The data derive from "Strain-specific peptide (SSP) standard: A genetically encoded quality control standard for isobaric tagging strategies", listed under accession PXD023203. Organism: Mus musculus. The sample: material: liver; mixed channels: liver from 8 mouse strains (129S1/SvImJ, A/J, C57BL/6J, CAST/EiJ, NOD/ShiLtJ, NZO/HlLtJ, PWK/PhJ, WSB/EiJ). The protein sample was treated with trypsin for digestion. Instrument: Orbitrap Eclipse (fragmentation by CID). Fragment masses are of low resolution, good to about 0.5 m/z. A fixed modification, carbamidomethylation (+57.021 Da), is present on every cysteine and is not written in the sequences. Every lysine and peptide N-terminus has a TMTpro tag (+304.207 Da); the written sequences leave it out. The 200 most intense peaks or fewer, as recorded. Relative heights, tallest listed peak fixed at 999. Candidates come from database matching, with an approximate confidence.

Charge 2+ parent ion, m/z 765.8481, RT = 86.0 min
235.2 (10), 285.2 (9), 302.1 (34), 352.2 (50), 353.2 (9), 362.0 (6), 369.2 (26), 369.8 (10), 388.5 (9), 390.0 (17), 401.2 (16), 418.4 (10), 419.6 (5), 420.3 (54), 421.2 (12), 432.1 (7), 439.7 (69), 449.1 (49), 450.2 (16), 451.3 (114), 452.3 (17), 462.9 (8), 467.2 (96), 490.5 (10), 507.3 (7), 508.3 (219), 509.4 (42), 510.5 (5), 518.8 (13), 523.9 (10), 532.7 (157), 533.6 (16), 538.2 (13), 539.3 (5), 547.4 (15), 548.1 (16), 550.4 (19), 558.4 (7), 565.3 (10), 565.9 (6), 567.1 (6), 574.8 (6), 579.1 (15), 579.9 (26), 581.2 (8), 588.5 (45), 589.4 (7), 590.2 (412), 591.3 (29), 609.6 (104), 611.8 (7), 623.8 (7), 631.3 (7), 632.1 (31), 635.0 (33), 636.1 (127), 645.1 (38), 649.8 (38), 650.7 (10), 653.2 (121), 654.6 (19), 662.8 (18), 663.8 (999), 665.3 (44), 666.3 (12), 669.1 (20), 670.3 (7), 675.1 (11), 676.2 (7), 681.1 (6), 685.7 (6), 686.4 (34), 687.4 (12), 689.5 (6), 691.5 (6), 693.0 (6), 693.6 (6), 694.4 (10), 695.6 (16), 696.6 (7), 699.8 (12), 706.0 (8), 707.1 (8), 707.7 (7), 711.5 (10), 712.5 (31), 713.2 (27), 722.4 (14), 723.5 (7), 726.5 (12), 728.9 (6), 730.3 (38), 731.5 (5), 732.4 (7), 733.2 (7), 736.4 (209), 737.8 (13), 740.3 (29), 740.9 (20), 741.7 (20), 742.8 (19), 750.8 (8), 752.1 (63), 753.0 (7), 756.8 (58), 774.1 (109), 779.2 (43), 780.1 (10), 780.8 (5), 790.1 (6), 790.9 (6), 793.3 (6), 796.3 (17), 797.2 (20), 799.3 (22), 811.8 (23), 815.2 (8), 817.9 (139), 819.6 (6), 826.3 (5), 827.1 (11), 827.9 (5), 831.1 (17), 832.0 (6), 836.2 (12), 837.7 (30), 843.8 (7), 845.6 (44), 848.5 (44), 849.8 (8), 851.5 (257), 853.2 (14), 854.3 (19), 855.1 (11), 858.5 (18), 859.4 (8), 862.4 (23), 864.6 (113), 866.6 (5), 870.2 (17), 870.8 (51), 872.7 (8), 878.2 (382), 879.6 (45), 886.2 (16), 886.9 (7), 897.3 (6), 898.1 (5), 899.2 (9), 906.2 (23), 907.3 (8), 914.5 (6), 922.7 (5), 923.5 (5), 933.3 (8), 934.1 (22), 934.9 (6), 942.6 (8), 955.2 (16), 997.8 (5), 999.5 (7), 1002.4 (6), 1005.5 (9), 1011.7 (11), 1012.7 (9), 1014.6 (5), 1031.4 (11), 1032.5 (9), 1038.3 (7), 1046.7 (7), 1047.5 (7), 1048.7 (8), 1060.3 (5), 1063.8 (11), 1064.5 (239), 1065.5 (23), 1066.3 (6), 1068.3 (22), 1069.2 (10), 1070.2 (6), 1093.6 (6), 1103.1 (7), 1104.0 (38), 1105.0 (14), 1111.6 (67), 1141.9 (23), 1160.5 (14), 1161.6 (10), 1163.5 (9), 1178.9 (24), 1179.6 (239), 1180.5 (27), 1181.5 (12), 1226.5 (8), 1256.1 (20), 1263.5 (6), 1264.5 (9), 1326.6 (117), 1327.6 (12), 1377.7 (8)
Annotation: 352.2 [y2] | 467.2 [y3] | 653.2 [y4] | 1111.6 [y8] | 420.3 [b1] | 1064.5 [b6] | 1179.6 [b7] | 1326.6 [b8] | 449.1 [y3-H2O] | 756.8 [p-H2O++] | 353.2 [y2 13C] | 421.2 [b1 13C] | 450.2 [y3-H2O 13C] | 1065.5 [b6 13C] | 1180.5 [b7 13C] | 1327.6 [b8 13C]
Matches:
  DPDM(ox)VWDFW (confidence 0.75)
  DP(ox)DMVWDFW (confidence 0.25)
Precursor neutral mass: 1529.682 Da